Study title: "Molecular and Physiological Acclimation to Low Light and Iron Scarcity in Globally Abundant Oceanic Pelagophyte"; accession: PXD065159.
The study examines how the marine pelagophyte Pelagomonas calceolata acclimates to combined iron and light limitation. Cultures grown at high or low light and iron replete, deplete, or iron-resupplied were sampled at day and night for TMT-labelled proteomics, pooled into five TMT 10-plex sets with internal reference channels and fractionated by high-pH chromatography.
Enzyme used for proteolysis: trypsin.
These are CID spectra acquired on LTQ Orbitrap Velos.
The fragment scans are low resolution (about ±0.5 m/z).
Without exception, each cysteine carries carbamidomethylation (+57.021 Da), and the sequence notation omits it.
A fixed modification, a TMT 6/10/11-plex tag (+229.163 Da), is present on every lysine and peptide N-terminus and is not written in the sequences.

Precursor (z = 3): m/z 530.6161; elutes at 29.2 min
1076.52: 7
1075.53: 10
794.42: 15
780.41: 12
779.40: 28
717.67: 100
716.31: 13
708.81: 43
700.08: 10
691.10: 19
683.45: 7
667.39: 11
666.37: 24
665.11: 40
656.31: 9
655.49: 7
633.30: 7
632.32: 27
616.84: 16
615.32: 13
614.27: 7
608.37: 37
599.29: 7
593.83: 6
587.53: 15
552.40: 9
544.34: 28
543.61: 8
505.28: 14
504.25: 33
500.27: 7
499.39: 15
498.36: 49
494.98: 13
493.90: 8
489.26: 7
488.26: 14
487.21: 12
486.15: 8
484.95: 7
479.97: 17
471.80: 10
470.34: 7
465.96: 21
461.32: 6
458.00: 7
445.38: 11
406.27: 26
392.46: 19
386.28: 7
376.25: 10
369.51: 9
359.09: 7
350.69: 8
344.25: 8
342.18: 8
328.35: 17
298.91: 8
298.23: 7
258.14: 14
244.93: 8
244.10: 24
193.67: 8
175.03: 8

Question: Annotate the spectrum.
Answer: y1 = 175.03 | y3 = 376.25 | y4 = 504.25 | y5 = 632.32 | y6 = 779.40 | y9 = 1075.53 | b1 = 386.28 | b1^2+ = 193.67 | b2^2+ = 258.14 | b4 = 683.45 | b4^2+ = 342.18 | b5^2+ = 406.27 | b6^2+ = 479.97 | b9^2+ = 665.11 | b10^2+ = 708.81 | y2-H2O = 244.10 | y3-NH3 = 359.09 | y4-H2O = 486.15 | y5-H2O = 614.27 | y7-H2O^2+ = 445.38 | y10-H2O^2+ = 593.83 | b2-NH3 = 498.36 | b4-NH3 = 666.37 | a4 = 655.49 | y4-NH3 or a2 = 487.21 | b2-NH3 M+1 = 499.39 | y4 M+1 = 505.28 | y5 M+1 = 633.30 | b4-NH3 M+1 = 667.39 | y6 M+1 = 780.41 | y9 M+1 = 1076.52

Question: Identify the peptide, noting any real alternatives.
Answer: REPAQFQQNSR (99%)

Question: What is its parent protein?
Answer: RNA helicase (PECAL_5P15810, A0A8J2SZY8), residues 76 to 86.

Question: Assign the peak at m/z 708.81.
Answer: It is b10^2+ at m/z 708.81: the first 10 residues (REPAQFQQNS), charge 2+.